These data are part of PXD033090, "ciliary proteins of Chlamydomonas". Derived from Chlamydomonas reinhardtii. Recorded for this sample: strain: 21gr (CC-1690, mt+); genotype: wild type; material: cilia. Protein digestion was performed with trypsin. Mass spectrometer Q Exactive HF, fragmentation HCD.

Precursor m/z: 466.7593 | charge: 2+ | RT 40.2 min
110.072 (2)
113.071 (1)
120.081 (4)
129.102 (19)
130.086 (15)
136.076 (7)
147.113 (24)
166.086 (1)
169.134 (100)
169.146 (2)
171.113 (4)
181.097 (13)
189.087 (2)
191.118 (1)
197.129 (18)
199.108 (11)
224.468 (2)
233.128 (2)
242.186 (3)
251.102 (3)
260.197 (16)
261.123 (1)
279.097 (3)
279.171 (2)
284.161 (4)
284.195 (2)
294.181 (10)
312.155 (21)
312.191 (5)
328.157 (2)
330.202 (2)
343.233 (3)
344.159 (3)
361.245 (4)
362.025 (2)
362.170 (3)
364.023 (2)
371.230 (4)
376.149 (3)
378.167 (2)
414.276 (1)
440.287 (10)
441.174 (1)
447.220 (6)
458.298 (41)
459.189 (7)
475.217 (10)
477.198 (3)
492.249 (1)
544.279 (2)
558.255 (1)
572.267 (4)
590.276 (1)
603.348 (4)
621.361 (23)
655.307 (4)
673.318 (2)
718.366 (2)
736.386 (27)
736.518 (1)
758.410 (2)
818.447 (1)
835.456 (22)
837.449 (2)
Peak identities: y1+ = 147.11, y2+ = 260.20, y3+ = 361.25, y4+ = 458.30, y5+ = 621.36, y6+ = 736.39, y7+ = 835.46, b2+ = 197.13, b3+ = 312.16, b4+ = 475.22, b5+ = 572.27, b6+ = 673.32, y1-H2O+ = 129.10, y1-NH3+ = 130.09, y2-H2O+ = 242.19, y3-H2O+ = 343.23, y4-H2O+ = 440.29, y5-H2O+ = 603.35, b6-H2O+ = 655.31, a2+ = 169.13, a3+ = 284.16, a4+ = 447.22, a5+ = 544.28, internal-PT-CO = 171.11, internal-PT-H2O = 181.10, internal-PT = 199.11, internal-YP-CO = 233.13, internal-DY-CO = 251.10, internal-YP = 261.12, internal-DY = 279.10, internal-PTL-H2O = 294.18, internal-PTL = 312.19, internal-YPT-H2O = 344.16, internal-YPT = 362.17, internal-DYP = 376.15, internal-VDY = 378.17, internal-DYPT = 477.20, Imm-Y = 136.08
Best candidate: PVDYPTLK
Certainty: 0.99
Runners-up: none
Mods: none
Formula: C44H69N9O13
Mass error: +2.7 ppm
Intensity explained: 90%
Backbone bonds with an ion: 7 of 7
Precursor neutral mass: 931.504 Da
Residues whose order the peaks leave open: none